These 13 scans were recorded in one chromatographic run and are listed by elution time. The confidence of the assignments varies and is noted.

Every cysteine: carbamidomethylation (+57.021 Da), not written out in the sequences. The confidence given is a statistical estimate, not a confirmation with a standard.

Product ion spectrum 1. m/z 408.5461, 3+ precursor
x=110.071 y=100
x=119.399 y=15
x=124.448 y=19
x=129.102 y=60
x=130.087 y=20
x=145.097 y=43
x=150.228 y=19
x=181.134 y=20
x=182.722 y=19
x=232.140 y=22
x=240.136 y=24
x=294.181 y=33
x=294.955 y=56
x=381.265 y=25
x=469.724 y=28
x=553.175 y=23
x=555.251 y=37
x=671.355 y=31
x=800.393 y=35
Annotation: none made
Hits: unidentified

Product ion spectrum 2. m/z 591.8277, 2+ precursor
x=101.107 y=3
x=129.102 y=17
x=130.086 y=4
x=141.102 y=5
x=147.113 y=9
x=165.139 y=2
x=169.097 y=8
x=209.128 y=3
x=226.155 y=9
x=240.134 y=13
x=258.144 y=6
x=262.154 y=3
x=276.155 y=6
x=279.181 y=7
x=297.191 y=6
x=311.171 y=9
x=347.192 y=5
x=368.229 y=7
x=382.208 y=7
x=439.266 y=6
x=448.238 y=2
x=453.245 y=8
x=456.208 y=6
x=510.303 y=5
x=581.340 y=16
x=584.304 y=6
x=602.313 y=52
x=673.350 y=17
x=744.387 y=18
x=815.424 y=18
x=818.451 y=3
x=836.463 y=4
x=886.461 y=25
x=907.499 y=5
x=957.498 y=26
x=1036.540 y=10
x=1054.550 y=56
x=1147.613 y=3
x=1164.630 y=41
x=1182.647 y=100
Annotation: 147.11 y1 +K; 276.16 y2 +E; 347.19 y3 +A; 448.24 y4 +T; 602.31 y6 +PG; 673.35 y7 +A; 744.39 y8 +A; 815.42 y9 +A; 886.46 y10 +A; 957.50 y11 +A; 1054.55 y12 +P; 226.16 b2 +KP; 297.19 b3 +A; 368.23 b4 +A; 439.27 b5 +A; 510.30 b6 +A; 581.34 b7 +A; 836.46 b10 +PGT; 907.50 b11 +A; 1036.54 b12 +E; 129.10 y1-18; 130.09 y1-17; 258.14 y2-18; 584.30 y6-18; 209.13 b2-17; 279.18 b3-18; 818.45 b10-18; 101.11 a1; 1182.65 parent; 141.10 int. PA-28; 169.10 int. PA; 240.13 int. PAA; 311.17 int. PAAA; 382.21 int. PAAAA; 453.25 int. PAAAAA; 456.21 int. PGTAE
Hits:
  KPAAAAAPGTAEK	0.99

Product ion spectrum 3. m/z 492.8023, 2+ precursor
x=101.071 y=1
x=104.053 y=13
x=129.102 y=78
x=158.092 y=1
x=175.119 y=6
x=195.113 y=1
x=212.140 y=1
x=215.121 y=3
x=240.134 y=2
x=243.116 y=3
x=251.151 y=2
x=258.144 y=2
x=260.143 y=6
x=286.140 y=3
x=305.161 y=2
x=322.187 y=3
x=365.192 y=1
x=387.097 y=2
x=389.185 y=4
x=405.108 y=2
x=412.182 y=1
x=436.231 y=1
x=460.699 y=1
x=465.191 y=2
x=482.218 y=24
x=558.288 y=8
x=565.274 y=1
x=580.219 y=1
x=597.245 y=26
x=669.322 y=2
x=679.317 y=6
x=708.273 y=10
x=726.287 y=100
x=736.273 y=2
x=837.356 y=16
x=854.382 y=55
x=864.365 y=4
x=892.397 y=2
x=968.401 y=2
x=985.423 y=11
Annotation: none made
Hits: no peptide assigned

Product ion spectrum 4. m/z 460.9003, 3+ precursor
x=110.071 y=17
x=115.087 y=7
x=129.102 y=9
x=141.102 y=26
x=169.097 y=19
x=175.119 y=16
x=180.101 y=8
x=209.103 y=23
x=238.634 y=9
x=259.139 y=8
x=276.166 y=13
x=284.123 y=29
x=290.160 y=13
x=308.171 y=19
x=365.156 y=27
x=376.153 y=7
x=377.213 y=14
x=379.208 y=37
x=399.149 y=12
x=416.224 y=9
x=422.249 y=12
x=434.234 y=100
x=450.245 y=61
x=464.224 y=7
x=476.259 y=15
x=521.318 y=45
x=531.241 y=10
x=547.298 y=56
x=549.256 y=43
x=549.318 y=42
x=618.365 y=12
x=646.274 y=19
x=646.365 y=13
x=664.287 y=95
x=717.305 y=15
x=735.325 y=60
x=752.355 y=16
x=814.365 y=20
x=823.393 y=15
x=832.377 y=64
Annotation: 175.12 y1 +R; 276.17 y2 +T; 377.21 y3 +T; 434.23 y4 +G; 549.26 y5 +D; 664.29 y6 +D; 735.33 y7 +A; 832.38 y8 +P; 379.21 b3 +LQH; 450.25 b4 +A; 549.32 b5 +V; 646.37 b6 +P; 259.14 y2-17; 416.22 y4-18; 646.27 y6-18; 814.37 y8-18; 422.25 a4; 521.32 a5; 141.10 int. PA-28; 169.10 int. PA; 209.10 int. HA; 284.12 int. PAD; 308.17 int. HAV; 399.15 int. PADD; 110.07 immonium H
Hits:
  LQHAVPADDGTTR	0.98

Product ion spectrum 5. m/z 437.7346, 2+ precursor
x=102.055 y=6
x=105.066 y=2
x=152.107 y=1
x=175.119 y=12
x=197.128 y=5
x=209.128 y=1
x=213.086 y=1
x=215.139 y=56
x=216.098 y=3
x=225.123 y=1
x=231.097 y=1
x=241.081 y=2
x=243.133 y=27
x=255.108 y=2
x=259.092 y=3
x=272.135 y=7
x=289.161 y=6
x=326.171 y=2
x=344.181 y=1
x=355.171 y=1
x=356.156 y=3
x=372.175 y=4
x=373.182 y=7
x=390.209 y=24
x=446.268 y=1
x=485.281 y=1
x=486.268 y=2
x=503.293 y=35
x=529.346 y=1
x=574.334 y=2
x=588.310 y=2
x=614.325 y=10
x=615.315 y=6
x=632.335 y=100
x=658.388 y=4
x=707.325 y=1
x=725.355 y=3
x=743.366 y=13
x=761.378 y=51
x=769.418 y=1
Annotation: 175.12 y1 +R; 289.16 y2 +N; 390.21 y3 +T; 503.29 y4 +L; 632.34 y5 +E; 761.38 y6 +E; 243.13 b2 +LE; 372.18 b3 +E; 272.14 y2-17; 373.18 y3-17; 485.28 y4-18; 486.27 y4-17; 614.33 y5-18; 615.32 y5-17; 743.37 y6-18; 225.12 b2-18; 215.14 a2; 344.18 a3; 216.10 int. TN; 231.10 int. EE-28; 241.08 int. EE-18; 259.09 int. EE; 102.06 immonium E
Hits:
  LEELTNR	0.95

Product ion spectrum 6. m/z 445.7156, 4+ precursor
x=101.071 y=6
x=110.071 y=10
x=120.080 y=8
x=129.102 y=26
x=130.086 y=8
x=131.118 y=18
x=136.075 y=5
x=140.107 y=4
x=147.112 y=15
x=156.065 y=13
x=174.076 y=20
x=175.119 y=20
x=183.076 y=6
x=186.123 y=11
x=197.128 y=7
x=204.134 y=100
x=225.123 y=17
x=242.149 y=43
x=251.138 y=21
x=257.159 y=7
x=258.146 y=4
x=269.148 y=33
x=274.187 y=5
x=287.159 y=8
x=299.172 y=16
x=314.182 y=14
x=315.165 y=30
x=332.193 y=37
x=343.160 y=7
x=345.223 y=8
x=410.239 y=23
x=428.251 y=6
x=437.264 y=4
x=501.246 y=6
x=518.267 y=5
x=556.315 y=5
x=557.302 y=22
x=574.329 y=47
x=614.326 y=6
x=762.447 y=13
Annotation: none made
Hits: not identified

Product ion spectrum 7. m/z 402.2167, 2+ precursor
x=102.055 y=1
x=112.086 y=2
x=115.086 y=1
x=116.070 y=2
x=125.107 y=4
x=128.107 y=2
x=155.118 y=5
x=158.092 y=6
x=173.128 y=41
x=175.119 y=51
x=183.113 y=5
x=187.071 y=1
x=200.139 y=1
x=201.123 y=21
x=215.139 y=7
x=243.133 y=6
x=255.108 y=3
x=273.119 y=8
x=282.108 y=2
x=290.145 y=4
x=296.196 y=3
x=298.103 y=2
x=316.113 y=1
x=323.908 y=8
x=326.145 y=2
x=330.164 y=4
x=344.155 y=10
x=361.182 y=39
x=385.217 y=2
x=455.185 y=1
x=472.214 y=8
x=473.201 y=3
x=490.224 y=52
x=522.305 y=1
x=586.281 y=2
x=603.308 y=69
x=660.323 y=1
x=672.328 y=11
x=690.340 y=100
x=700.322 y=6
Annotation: 175.12 y1 +R; 290.15 y2 +D; 361.18 y3 +A; 490.22 y4 +E; 603.31 y5 +L; 690.34 y6 +S; 201.12 b2 +LS; 158.09 y1-17; 273.12 y2-17; 344.16 y3-17; 472.21 y4-18; 473.20 y4-17; 586.28 y5-17; 672.33 y6-18; 183.11 b2-18; 296.20 b3-18; 173.13 a2; 187.07 int. AD; 215.14 int. LE-28; 243.13 int. LE; 298.10 int. EAD-18; 316.11 int. EAD; 330.16 int. SLE; 102.06 immonium E; 112.09 immonium R-17
Hits:
  LSLEADR	0.95

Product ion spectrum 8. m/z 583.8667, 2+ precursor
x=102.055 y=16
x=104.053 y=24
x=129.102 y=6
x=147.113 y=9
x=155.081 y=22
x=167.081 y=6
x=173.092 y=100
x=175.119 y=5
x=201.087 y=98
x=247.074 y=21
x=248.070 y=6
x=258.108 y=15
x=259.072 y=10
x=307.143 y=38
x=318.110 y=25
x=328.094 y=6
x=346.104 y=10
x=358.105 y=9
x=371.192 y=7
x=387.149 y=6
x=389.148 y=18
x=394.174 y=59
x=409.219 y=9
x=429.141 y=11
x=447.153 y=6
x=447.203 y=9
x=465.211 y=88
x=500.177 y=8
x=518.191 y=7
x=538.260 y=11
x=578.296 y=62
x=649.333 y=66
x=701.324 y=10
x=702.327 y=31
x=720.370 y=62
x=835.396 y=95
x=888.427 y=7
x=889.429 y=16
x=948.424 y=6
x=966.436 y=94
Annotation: none made
Hits: not identified

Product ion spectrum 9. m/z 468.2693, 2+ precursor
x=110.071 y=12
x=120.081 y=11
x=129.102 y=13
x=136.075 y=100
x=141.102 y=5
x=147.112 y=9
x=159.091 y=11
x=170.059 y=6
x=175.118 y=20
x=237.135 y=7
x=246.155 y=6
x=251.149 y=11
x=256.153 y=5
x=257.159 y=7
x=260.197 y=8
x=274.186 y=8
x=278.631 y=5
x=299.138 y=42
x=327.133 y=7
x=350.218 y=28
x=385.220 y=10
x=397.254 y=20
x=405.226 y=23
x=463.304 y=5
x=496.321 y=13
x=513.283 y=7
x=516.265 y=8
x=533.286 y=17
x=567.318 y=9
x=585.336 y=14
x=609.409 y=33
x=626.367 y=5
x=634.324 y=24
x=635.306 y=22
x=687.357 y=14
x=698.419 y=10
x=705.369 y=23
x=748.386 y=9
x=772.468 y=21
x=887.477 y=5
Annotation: 147.11 y1 +K; 260.20 y2 +L; 397.25 y3 +H; 496.32 y4 +V; 609.41 y5 +I; 772.47 y6 +Y; 327.13 b2 +YY; 129.10 y1-18; 299.14 a2; 237.14 int. VH; 251.15 int. HL; 350.22 int. IVH; 463.30 int. IVHL; 513.28 int. YIVH; 110.07 immonium H; 136.08 immonium Y
Hits:
  YYIVHLK	0.95

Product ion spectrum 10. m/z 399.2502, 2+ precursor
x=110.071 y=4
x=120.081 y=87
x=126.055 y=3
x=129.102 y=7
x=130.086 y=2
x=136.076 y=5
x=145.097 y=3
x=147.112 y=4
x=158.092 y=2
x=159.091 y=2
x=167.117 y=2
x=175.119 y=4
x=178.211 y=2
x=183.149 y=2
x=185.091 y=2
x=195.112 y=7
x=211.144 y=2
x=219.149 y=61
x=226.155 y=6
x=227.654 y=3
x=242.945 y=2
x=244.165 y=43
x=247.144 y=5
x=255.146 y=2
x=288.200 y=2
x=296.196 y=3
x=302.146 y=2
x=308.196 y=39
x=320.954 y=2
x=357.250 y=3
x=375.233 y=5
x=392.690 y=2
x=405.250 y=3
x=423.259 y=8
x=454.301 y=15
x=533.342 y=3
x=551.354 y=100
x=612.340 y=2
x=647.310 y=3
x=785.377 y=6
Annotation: 147.11 y1 +K; 244.17 y2 +P; 357.25 y3 +I; 454.30 y4 +P; 227.65 y4^2; 551.35 y5 +P; 247.14 b2 +FV; 129.10 y1-18; 130.09 y1-17; 226.16 y2-18; 219.15 a2; 167.12 int. PP-28; 183.15 int. PI-28; 195.11 int. PP; 211.14 int. PI; 308.20 int. PPI; 405.25 int. PPIP; 120.08 immonium F
Hits:
  FVPPIPK	0.90

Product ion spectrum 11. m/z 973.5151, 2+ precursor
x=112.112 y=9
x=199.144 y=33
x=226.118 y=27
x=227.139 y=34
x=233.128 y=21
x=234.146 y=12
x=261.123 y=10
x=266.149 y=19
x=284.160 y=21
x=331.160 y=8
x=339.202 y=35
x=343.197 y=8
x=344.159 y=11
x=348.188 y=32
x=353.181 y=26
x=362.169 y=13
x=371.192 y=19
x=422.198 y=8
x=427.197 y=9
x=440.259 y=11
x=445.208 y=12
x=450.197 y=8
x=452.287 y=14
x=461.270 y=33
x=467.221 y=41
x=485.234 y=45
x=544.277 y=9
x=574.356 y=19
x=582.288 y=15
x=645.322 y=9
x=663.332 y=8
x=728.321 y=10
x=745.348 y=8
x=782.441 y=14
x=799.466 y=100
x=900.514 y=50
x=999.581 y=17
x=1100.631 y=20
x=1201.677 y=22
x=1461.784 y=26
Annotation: none made
Hits: none found

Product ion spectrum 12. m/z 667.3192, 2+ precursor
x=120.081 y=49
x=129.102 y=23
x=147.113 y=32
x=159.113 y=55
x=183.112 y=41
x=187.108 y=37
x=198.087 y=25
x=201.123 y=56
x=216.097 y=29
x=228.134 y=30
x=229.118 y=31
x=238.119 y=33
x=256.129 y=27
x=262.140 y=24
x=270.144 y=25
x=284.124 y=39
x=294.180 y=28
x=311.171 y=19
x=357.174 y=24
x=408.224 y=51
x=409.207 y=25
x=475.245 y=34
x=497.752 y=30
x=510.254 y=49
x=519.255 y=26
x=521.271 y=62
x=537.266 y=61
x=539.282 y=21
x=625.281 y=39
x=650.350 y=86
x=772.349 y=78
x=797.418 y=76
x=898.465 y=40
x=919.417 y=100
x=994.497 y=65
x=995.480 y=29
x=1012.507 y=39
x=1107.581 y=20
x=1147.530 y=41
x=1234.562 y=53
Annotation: none made
Hits: unknown

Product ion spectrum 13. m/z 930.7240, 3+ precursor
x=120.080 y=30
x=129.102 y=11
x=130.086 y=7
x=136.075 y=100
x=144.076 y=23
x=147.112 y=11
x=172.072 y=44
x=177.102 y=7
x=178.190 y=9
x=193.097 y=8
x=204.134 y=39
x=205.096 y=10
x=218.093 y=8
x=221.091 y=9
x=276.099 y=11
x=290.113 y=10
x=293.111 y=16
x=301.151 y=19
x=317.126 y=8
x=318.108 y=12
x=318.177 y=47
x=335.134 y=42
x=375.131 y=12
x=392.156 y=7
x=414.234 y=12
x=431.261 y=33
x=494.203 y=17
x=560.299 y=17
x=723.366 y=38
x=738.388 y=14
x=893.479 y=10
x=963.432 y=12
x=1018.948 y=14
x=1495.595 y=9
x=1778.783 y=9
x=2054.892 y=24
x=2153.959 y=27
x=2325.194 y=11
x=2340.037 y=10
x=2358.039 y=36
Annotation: none made
Hits: unassigned

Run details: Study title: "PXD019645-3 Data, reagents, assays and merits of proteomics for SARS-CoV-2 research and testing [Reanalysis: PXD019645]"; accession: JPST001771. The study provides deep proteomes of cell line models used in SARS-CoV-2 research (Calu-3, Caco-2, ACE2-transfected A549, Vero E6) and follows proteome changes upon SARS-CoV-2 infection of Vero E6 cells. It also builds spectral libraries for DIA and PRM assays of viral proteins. Conditions of this sample: material: cells. Enzyme used for proteolysis: trypsin. Instrument of acquisition: Orbitrap Fusion Lumos.